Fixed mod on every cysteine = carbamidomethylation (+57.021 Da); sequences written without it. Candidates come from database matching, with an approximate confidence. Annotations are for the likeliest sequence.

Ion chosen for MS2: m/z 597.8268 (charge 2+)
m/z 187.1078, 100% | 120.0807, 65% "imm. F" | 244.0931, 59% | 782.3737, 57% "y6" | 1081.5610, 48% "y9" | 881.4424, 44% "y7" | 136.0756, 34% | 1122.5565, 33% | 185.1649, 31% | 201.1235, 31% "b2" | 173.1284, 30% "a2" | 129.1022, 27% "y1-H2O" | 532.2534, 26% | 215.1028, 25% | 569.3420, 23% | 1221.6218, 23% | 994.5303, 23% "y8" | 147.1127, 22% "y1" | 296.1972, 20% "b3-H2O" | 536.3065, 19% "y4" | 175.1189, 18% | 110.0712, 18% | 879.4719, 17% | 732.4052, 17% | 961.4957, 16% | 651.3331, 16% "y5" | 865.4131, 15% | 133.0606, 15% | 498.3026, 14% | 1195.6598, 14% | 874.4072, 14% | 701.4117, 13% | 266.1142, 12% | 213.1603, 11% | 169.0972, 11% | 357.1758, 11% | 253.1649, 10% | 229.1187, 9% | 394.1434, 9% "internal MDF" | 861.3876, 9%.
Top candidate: ISLVMDFLEK - 0.99
Monoisotopic mass: 1193.6366 Da
Intensity explained: 41%
Backbone bonds with an ion: 7 of 9
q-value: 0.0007
Measured neutral mass: 1193.639 Da
Order not shown by the fragments: F7-E9

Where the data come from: The peptides result from digestion with trypsin. MS instrument: Orbitrap Exploris 480.